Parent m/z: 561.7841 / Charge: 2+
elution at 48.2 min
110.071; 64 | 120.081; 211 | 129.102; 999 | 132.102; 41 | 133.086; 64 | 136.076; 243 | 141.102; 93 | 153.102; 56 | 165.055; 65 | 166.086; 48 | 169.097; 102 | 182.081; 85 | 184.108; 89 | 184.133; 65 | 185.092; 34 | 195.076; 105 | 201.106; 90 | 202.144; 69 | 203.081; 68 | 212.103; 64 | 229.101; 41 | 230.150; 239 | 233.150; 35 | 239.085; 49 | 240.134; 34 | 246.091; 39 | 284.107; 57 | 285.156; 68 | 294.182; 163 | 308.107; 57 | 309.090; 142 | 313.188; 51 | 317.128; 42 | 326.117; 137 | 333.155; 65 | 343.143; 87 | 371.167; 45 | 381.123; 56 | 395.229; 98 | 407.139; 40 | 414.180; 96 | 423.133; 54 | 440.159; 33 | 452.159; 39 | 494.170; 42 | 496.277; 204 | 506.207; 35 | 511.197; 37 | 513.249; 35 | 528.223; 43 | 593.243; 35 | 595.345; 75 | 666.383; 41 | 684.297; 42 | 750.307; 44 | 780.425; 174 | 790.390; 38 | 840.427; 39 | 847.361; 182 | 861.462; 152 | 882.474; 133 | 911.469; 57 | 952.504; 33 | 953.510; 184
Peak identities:
166.086 y1 +F
294.182 y2 +K
395.229 y3 +T
496.277 y4 +T
595.345 y5 +V
666.383 y6 +A
780.425 y7 +N
911.469 y8 +M
212.103 b2 +NP
343.143 b3 +M
528.223 b5 +NA
195.076 b2-NH3
326.117 b3-NH3
440.159 b4-NH3
511.197 b5-NH3
184.108 a2
285.156 internal-NAV
317.128 internal-MNA
414.180 internal-PMNA
513.249 internal-PMNAV
120.081 Imm-F
Putative IDs: {"NPMNAVTTKF": "secure"}
Mass error: -0.3 ppm
Share of listed intensity explained: 32%
Bond coverage: 8 of 9
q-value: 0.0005
Protein: pre-mRNA 3' end processing protein WDR33 (WDR33, Q9C0J8)
Position in protein: 101-110
Organism: Homo sapiens

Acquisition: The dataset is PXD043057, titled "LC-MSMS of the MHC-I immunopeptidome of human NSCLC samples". The biological source of the sample is Homo sapiens. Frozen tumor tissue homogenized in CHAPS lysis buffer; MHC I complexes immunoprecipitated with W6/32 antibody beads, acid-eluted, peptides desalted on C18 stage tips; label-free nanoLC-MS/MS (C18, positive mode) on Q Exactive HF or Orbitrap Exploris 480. Recorded for this sample: material: lung tumor tissue; clinical group: non-small cell lung carcinoma; extract: MHC class I immunoprecipitation (W6/32), eluted peptides. There was no protease digestion in this experiment.